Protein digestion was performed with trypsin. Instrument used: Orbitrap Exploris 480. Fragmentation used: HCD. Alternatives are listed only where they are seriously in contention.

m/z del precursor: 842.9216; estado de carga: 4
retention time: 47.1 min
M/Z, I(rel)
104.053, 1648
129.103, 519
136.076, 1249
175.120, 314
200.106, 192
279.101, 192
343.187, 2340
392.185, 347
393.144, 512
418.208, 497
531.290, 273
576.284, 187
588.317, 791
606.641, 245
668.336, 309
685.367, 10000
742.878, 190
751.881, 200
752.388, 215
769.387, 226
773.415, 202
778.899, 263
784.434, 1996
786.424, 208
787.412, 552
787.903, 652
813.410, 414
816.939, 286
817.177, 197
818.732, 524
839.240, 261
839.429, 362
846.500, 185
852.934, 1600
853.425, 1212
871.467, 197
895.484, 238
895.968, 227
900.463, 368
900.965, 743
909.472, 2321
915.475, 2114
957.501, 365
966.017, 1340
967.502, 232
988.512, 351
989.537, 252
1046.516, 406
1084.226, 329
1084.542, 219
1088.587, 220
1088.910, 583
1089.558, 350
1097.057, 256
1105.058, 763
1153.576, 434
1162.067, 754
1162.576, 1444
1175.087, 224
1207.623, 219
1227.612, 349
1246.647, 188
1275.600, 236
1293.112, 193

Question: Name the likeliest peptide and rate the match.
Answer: QANYVREKLDDAVAMIIYDNMMVPGINER (99%)

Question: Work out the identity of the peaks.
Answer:
104.053: imm M
136.076: imm Y
175.120: y1
200.106: b2
279.101: int YD
343.187: y6(2+)
392.185: int IYD
393.144: int YDN
418.208: y3
531.290: y4
576.284: b5
588.317: y5
606.641: b16(3+)
668.336: y6-NH3
685.367: y6
742.878: b13-H2O(2+)
751.881: b13(2+)
752.388: b13(2+) isotope
778.899: b14-NH3(2+)
784.434: y7
787.412: b14(2+)
818.732: b21(3+)
852.934: b15(2+)
900.463: b16-H2O(2+)
900.965: b16-NH3(2+)
909.472: b16(2+)
915.475: y8
957.501: b17-NH3(2+)
966.017: b17(2+)
989.537: b8
1046.516: y9
1105.058: b19(2+)
1153.576: b20-NH3(2+)
1162.067: b20(2+)
1162.576: b20(2+) isotope
1227.612: b21(2+)
1275.600: y11
1293.112: b22(2+)

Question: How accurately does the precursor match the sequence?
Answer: Theoretical m/z = 842.9164, thus error = +6.2 ppm.

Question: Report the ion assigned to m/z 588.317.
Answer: Identity of m/z 588.317: y5 - the last 5 residues (GINER), charge 1+.